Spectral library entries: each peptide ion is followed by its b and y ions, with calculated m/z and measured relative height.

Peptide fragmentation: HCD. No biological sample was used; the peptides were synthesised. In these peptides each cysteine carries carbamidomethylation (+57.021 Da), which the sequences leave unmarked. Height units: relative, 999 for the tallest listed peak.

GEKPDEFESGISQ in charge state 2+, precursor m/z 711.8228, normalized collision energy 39
147.0764   699 = y1
187.0713   30 = b2
234.1084   999 = y2
315.1663   30 = b3
527.2460   30 = b5
656.2886   40 = b6
803.3570   30 = b7
932.3996   10 = b8
1076.4531   50 = b10

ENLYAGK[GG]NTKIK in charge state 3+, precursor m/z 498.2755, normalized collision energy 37
147.1128   999 = y1
244.0928   539 = b2
260.1969   370 = y2
357.1768   100 = b3
388.2918   220 = y3
423.2638   519 = y6++
451.7745   579 = y7++
487.2931   789 = y8++
489.3395   250 = y4
568.8248   390 = y9++
603.3824   699 = y5
845.5203   250 = y6
902.5418   719 = y7
973.5789   589 = y8
1136.6422   130 = y9

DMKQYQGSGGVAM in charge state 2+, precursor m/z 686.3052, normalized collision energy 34
150.0583   999 = y1
221.0954   969 = y2
247.0747   60 = b2
320.1638   30 = y3
375.1697   90 = b3
397.6787   20 = b6++
426.1895   20 = b7++
434.2068   20 = y5
469.7055   20 = b8++
498.2162   30 = b9++
503.2282   210 = b4
521.2388   20 = y6
526.7269   50 = b10++
576.2611   10 = b11++
578.2603   40 = y7
666.2916   110 = b5
706.3188   30 = y8
794.3502   110 = b6
851.3716   40 = b7
938.4036   20 = b8
995.4251   20 = b9
1052.4465   220 = b10
1125.5358   20 = y11
1151.5150   70 = b11
1222.5521   20 = b12

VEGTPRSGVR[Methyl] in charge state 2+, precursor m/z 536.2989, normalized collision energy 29
189.1346   270 = y1
229.1183   140 = b2
286.1397   20 = b3
343.2088   90 = y6++
387.1874   50 = b4
422.2434   999 = y8++
432.2565   40 = y4
486.7647   20 = y9++
843.4796   10 = y8
883.4632   170 = b9

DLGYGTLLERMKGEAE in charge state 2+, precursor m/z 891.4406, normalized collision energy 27
148.0604   130 = y1
219.0975   200 = y2
229.1183   270 = b2
286.1397   679 = b3
405.1616   110 = y4
449.2031   90 = b4
506.2245   80 = b5
533.2566   210 = y5
607.2722   140 = b6
638.8319   110 = y11++
664.2971   100 = y6
667.3427   300 = y12++
689.3634   140 = b12++
717.8741   150 = b13++
720.3563   130 = b7
748.8743   300 = y13++
777.3851   999 = y14++
782.3954   879 = b14++
817.9140   509 = b15++
820.3982   220 = y7
833.4404   110 = b8
833.9271   779 = y15++
949.4407   250 = y8
962.4829   60 = b9
1062.5248   320 = y9
1118.5841   80 = b10
1175.6089   190 = y10
1249.6245   120 = b11
1276.6566   110 = y11
1333.6780   320 = y12
1377.7195   130 = b12